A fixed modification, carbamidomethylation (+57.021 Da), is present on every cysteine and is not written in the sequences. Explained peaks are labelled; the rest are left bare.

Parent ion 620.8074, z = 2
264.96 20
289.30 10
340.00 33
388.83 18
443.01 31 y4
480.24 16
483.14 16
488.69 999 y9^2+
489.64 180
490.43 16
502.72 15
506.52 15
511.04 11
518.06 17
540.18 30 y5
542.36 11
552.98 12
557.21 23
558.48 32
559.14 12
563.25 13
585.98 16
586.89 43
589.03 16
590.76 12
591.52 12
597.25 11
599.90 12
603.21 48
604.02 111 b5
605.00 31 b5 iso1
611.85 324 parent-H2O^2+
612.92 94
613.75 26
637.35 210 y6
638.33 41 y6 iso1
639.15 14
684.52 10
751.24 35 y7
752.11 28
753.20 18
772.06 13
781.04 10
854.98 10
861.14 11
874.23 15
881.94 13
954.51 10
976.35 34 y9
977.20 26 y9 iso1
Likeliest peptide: YTPQNPPPGNR
How sure: confident, 99%
Calculated monoisotopic mass: 1239.5996 Da
Precursor mass error: +0.5 ppm
Matched intensity: 67%
Bonds covered: 5 of 10
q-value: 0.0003
Organism: Ceratopteris richardii
Precursor neutral mass: 1239.600 Da
Stretches of unproven order: Y1-T2, P3-Q4, P8-R11

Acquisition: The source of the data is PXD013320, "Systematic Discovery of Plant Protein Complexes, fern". Biological source: Ceratopteris richardii. The sample: run type: fraction series; material: frond extract; extract: native extract, size exclusion chromatography. Proteins were digested with trypsin. Instrument = Orbitrap Fusion. Low-resolution MS/MS; allow 0.5 m/z on fragment masses.